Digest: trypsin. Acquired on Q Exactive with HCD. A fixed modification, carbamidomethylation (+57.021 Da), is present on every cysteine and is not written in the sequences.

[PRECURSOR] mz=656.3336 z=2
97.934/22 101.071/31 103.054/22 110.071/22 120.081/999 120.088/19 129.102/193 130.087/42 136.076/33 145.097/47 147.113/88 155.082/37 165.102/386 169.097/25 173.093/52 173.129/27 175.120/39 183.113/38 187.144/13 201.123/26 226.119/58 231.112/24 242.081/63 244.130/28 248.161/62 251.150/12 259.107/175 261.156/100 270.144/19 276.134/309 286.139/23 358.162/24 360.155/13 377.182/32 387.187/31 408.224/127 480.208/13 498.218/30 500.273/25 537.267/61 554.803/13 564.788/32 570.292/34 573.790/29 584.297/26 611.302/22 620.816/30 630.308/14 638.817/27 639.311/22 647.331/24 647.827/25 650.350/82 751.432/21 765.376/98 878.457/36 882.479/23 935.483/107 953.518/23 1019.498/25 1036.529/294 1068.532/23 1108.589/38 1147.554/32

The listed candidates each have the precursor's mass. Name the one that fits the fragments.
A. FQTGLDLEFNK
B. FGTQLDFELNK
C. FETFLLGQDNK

Option A: FQTGLDLEFNK.

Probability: 99%
Annotated peaks: y1 147.113 | y2 261.156 | y3 408.224 | y4 537.267 | y5 650.350 | y6 765.376 | y7 878.457 | y8 935.483 | y9 1036.529 | b2 276.134 | b3 377.182 | y1-18 129.102 | y1-17 130.087 | y2-17 244.130 | y9-17 1019.498 | y10-18(2+) 573.790 | b2-17 259.107 | b3-17 360.155 | precursor-18(2+) 647.331 | internal GLD 286.139 | internal DLE 358.162 | internal TGLD 387.187 | imm. Q 101.071 | imm. F 120.081 | precursor-18(2+) iso1 647.827